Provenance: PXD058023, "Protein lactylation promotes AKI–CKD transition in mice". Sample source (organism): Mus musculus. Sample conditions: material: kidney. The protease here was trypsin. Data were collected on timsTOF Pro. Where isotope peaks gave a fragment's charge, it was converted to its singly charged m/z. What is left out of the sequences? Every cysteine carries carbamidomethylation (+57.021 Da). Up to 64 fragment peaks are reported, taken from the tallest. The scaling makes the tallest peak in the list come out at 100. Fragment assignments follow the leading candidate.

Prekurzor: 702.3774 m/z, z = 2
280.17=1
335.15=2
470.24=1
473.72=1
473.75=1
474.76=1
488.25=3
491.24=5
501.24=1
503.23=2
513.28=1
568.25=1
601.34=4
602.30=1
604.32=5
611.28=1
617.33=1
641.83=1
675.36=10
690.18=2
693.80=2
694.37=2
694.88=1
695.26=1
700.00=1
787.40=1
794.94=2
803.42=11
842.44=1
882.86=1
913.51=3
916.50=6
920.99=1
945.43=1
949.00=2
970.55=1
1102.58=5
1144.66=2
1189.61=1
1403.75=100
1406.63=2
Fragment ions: 335.15 y2; 491.24 y4; 604.32 y5; 675.36 y6; 803.42 y7; 916.50 y8; 1102.58 y9; 1189.61 y10; 488.25 b3; 601.34 b4; 913.51 b7; 970.55 b8; 470.24 b3-H2O; 1403.75 p
Top candidate: K(hib)SWIQALGVCR
ID confidence: very likely, 90%
Backbone bonds with an ion: 9 of 10
Source protein: C-type mannose receptor 2 (Mrc2, Q64449)
Organism: Mus musculus